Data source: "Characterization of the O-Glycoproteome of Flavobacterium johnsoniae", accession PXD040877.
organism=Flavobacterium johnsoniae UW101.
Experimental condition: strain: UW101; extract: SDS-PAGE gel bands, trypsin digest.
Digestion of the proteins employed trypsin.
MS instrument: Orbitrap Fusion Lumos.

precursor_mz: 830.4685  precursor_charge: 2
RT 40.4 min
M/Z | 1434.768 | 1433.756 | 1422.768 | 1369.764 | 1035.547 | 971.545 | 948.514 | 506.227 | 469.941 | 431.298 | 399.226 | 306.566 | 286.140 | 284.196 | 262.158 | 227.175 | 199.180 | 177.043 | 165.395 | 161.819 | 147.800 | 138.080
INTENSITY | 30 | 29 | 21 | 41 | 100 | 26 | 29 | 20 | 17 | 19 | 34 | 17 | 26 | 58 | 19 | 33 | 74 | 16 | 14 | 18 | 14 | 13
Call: IIGLDISAGM(ox)LEVGKK (90%)
Chemical formula: C73H130N18O23S
From protein: Demethylmenaquinone methyltransferase (menG, A5FJX1)
Neutral mass: 1658.922 Da
Order taken from the database: L4-I6, A8-E12, V13-K16
Ion assignments:
1035.547,y10
199.180,a2
284.196,b3
1369.764,y14-CH4SO
227.175,b2
1434.768,y14 M+1
948.514,y9
1433.756,y14
971.545,y10-CH4SO
286.140,int GLD
431.298,y4